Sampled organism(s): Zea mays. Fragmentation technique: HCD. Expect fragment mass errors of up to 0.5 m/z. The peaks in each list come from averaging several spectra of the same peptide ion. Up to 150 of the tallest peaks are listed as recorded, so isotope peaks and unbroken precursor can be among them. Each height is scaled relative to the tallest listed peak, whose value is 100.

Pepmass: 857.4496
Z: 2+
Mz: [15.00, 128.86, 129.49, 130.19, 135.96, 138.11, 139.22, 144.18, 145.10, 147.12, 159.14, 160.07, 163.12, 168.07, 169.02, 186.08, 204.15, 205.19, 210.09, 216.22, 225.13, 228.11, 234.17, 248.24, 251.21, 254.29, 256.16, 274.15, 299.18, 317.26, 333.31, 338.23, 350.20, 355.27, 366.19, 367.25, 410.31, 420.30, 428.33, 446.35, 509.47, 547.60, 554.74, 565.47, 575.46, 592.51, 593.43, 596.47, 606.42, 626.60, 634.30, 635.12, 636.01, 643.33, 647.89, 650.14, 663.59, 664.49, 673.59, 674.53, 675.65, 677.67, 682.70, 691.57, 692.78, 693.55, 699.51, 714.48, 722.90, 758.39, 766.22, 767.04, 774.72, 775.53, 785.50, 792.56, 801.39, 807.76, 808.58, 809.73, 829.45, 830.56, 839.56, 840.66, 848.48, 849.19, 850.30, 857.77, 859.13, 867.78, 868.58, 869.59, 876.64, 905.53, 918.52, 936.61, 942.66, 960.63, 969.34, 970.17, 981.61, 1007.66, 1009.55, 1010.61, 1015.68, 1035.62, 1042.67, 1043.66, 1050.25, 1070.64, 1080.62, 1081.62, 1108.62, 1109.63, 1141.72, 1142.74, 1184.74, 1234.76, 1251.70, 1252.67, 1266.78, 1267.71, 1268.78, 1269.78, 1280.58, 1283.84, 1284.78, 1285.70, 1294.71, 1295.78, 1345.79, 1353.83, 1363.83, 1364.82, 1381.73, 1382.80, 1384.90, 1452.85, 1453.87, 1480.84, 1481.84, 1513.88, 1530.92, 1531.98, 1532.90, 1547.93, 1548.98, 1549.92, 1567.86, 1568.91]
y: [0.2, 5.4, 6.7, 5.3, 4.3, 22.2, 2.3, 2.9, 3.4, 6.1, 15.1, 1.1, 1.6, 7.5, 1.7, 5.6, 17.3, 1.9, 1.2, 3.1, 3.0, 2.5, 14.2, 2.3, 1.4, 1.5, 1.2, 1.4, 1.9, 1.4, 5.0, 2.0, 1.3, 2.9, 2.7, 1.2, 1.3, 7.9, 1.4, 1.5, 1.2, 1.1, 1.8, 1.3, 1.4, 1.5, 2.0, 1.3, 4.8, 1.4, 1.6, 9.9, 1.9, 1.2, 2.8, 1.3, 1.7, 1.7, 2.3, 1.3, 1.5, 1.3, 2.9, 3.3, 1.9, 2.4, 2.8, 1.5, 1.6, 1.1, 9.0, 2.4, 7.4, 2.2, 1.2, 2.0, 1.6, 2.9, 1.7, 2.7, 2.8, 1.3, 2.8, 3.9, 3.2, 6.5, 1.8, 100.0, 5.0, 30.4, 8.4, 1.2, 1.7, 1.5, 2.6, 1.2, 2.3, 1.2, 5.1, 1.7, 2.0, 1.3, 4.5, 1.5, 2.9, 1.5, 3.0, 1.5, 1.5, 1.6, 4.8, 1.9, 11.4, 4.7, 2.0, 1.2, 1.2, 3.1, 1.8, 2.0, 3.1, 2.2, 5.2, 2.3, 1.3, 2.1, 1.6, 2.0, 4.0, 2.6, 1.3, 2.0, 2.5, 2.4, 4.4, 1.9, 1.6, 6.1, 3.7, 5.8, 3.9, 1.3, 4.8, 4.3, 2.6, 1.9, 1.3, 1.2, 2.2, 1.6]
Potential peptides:
1. GSTAEPRPGGVVWSVSK - 0.99
Modified residues: none
Theoretical neutral mass: 1712.8846 Da
Explained intensity: 28%
Identified fragments: 147.12 (y(1)), 234.17 (y(2)), 333.31 (y(3)), 420.30 (y(4)), 606.42 (y(5)), 918.52 (y(9)), 1015.68 (y(10)), 1268.78 (y(12)), 635.12 (y(12)++), 785.50 (y(15)++), 145.10 (b(2)), 317.26 (b(4)), 446.35 (b(5)), 1009.55 (b(11)), 1108.62 (b(12)), 1294.71 (b(13)), 647.89 (b(13)++), 1381.73 (b(14)), 691.57 (b(14)++), 1480.84 (b(15)), 1567.86 (b(16)), 130.19 (y(1)-NH3), 216.22 (y(2)-H2O), 1251.70 (y(12)-NH3), 228.11 (b(3)-H2O), 299.18 (b(4)-H2O), 428.33 (b(5)-H2O), 1080.62 (a(12)), 1452.85 (a(15)), 848.48 (parent-H2O++), 159.14 (Imm-W), 1010.61 (b(11) isotope), 1109.63 (b(12) isotope), 1269.78 (y(12) isotope), 1295.78 (b(13) isotope), 1382.80 (b(14) isotope), 1481.84 (b(15) isotope), 1568.91 (b(16) isotope)